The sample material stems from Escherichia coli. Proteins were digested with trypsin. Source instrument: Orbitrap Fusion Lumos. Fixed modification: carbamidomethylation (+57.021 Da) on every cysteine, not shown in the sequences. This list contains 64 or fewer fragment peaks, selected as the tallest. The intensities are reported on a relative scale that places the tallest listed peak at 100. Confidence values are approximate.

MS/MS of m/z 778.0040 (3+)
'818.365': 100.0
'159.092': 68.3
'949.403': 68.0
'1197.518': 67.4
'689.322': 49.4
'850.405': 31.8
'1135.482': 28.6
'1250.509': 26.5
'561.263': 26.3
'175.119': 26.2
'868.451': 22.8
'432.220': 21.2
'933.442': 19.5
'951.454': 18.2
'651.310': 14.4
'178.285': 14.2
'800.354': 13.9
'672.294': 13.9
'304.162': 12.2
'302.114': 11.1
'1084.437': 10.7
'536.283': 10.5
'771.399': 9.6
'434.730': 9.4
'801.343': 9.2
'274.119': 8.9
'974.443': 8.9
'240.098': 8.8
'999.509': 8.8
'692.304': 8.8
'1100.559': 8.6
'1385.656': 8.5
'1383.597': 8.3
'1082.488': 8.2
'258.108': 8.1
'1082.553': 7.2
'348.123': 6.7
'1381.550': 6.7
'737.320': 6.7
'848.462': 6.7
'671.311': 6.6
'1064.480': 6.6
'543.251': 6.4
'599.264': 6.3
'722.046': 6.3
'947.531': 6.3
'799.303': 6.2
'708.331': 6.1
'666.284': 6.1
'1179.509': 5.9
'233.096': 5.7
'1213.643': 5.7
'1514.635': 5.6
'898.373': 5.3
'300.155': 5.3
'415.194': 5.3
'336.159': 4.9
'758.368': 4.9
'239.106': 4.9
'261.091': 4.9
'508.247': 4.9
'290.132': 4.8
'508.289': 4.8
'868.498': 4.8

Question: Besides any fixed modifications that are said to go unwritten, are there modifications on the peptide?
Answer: No modifications to list.

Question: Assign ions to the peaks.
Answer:
mz,ion
175.119,y1 +R
304.162,y2 +E
432.220,y3 +Q
561.263,y4 +E
689.322,y5 +Q
818.365,y6 +E
949.403,y7 +M
1135.482,y8 +W
1250.509,y9 +D
1381.550,y10 +M
300.155,b3 +IGE
536.283,b5 +VH
651.310,b6 +D
708.331,b7 +G
850.405,b9 +AA
951.454,b10 +T
1082.488,b11 +M
1197.518,b12 +D
599.264,b12++
1383.597,b13 +W
692.304,b13++
1514.635,b14 +M
415.194,y3-NH3
543.251,y4-H2O
671.311,y5-H2O
672.294,y5-NH3
336.159,y5-H2O++
800.354,y6-H2O
801.343,y6-NH3
933.442,b10-H2O
1064.480,b11-H2O
1179.509,b12-H2O
508.289,a5
233.096,int(TM)
240.098,int(EQ-H2O)
258.108,int(EQ)
261.091,int(ME)
274.119,int(DW-CO)
302.114,int(DW)
348.123,int(TMD)
159.092,W immonium

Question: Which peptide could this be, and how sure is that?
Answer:
1) IGEVHDGAATMDWMEQEQER (99%)

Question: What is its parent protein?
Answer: Elongation factor G (fusA, P0A6N0), residues 40 to 59.

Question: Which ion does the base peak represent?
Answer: Ion: y6. m/z: 818.365. Corresponds to the last 6 residues (EQEQER), charge 1+.